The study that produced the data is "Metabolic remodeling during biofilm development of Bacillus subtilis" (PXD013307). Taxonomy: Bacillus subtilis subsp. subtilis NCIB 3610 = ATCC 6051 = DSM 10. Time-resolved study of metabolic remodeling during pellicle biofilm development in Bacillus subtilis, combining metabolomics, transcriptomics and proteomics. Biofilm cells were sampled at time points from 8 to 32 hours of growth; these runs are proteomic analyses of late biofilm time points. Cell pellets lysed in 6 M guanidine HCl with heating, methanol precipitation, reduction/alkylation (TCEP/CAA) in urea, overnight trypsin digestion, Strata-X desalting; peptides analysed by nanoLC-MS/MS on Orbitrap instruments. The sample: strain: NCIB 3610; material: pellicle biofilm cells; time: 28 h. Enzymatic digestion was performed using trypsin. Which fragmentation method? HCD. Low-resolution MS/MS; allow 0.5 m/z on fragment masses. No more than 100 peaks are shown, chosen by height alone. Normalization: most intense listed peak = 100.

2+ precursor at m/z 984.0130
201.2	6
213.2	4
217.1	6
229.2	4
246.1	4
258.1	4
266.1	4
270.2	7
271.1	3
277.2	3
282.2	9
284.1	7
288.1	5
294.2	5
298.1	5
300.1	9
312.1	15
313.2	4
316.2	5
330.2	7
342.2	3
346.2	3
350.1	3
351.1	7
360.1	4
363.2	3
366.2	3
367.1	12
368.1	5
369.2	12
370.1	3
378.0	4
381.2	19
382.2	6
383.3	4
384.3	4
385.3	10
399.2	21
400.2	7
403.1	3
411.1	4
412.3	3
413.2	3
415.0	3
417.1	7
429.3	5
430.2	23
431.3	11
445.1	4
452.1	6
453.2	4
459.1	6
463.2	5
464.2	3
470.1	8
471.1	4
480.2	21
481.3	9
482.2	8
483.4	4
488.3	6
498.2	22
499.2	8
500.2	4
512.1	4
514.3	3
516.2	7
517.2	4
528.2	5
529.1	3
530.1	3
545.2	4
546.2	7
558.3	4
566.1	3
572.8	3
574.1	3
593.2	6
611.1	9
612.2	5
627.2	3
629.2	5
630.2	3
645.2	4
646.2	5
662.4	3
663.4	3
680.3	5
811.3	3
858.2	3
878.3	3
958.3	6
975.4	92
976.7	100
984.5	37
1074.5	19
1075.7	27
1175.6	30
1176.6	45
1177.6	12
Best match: ESISVLYTVPTMTDALAR
Probability correct: 99%
Modified residues: none; Molecular formula: C86H143N21O29S; Matched intensity: 34%; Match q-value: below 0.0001; From protein: Uncharacterized acyl--CoA ligase YhfT (yhfT, O07619); Protein positions: 229-246; Taxon: Bacillus subtilis; Precursor neutral mass: 1966.011 Da
Marked peaks: 217.1: b2; 246.1: y2; 312.1: b3-H2O; 330.2: b3; 342.2: y3-NH3; 399.2: b4-H2O; 400.2: b4-H2O M+1; 413.2: y4-NH3; 417.1: b4; 430.2: y4; 498.2: b5-H2O; 499.2: b5-H2O M+1; 516.2: b5; 528.2: y5-NH3; 545.2: y5; 611.1: b6-H2O; 612.2: b6-H2O M+1; 646.2: y6; 878.3: y8; 975.4: y9; 1074.5: y10; 1175.6: y11